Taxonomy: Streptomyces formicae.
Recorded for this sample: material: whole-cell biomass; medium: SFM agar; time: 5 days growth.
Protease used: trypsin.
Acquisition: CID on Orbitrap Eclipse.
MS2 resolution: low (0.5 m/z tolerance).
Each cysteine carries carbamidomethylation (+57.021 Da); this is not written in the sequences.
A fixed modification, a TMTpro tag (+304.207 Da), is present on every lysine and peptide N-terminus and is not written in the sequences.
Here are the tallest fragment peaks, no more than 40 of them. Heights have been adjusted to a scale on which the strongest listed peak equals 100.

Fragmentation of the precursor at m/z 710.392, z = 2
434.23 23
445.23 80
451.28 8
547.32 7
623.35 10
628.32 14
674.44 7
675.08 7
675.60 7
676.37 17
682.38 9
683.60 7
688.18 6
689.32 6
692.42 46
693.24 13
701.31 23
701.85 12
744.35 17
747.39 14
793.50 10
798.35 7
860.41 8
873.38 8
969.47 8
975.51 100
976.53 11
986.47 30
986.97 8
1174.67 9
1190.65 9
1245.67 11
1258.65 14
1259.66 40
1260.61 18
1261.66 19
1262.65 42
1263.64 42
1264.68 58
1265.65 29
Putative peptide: ELEAIDAQAR
Certainty: high, 99%
Runners-up: nothing close
Molecular formula: C54[13C]7H103N15[15N]2O21
Calculated mass: 1418.7690 Da
Cleavages seen: 8 of 9
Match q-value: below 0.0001
Protein match: DNA double-strand break repair Rad50 ATPase (KY5_6483, A0A291QIF9)
Residues: 258-267
Organism: Streptomyces formicae
Precursor neutral mass: 1418.769 Da
What each peak is: b1 at 434.23, y4 at 445.23, b2 at 547.32, b3 at 676.37, p-18(2+) at 701.31, y7 at 744.35, b4 at 747.39, b5 at 860.41, y8 at 873.38, y9-17 at 969.47, b6 at 975.51, b6 M+1 at 976.53, y9 at 986.47, b8 at 1174.67, b9 at 1245.67